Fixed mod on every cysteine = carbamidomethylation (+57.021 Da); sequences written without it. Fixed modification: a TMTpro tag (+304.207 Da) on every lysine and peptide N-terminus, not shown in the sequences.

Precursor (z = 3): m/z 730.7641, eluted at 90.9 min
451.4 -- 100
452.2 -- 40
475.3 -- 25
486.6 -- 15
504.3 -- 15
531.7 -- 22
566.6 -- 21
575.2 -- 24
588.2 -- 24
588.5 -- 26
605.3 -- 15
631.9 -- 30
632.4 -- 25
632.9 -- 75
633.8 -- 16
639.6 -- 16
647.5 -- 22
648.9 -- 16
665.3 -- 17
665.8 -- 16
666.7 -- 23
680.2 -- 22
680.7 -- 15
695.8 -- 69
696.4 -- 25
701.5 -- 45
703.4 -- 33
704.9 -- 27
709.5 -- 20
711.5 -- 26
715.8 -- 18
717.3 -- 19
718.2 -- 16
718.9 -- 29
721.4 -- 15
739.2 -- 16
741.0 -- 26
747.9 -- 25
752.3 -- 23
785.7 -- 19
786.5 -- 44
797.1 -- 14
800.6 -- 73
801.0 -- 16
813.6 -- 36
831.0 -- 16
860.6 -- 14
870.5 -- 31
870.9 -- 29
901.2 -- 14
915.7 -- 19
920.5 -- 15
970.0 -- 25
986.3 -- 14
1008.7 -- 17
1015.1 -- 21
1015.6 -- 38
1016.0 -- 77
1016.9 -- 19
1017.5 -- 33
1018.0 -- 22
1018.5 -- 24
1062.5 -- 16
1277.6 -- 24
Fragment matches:
451.4 → y1
588.5 → y2
701.5 → y3
800.6 → y4
1062.5 → b6
1277.6 → b8
639.6 → b8^2
695.8 → b9^2
870.5 → b12^2
632.4 → a3
452.2 → y1 isotope
Assignment: LIEECISQIVLHK, probability 99%
Mods: only the fixed ones | Molecular formula: C86[13C]14H170N20[15N]4O27S | Precursor error: -1.6 ppm | Intensity explained: 27% | Cleavages seen: 6 of 12 | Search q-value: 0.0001 | Protein: Protein diaphanous homolog 1 (DIAPH1, O60610) | Location: 433-445 | Taxon: Homo sapiens | Observed mass: 2189.270 Da | Order not shown by the fragments: L1-I6, S7-Q8

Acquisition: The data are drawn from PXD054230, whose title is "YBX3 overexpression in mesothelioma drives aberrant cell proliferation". The biological source of the sample is Homo sapiens. Experimental condition: material: cultured cells; mixed conditions: mesothelioma patient-derived cell lines 7T, 8T, 13T and healthy primary control cells. The proteins had been digested by trypsin. Note that the data were acquired on Orbitrap Fusion Lumos with CID fragmentation. Fragment m/z values are accurate only to about 0.5.